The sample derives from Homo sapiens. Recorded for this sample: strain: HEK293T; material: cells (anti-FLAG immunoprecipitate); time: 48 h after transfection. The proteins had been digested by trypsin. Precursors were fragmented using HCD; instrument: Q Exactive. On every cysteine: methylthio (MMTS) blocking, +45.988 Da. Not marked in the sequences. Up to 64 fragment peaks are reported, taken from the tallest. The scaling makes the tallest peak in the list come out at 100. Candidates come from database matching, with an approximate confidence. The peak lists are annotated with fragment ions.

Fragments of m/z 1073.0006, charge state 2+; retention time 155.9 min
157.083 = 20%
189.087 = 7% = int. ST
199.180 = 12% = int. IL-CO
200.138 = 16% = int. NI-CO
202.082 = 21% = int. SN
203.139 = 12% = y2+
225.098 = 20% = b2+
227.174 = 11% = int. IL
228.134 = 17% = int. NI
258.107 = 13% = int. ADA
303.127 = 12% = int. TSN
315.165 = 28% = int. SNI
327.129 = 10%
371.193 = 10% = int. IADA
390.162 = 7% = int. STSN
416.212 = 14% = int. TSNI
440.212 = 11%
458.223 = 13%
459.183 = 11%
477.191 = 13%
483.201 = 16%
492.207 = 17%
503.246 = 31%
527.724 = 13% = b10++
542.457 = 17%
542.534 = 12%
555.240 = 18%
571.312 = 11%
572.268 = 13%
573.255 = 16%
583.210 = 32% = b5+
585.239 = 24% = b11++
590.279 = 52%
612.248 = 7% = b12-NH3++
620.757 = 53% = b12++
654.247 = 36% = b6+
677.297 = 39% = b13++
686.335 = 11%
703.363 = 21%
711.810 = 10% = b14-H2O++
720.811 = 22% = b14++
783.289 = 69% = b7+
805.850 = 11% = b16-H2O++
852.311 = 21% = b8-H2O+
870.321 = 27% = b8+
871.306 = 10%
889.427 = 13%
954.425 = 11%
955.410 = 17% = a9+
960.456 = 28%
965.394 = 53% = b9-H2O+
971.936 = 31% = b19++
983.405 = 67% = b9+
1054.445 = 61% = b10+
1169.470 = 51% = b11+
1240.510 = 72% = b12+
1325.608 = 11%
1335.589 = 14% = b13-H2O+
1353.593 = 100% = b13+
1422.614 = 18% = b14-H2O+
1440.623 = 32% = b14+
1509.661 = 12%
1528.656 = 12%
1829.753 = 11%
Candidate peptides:
* HSDNEAESIADALSSTSNILA (99%)
Chemical formula: C87H141N25O38 | Theoretical neutral mass: 2143.9869 Da | Precursor error: -0.1 ppm | Cleavages seen: 12 of 20 | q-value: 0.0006 | Organism: Homo sapiens | Termini: one end was not made by the enzyme | Residues whose order the peaks leave open: H1-S2, D3-E5, S15-I19, L20-A21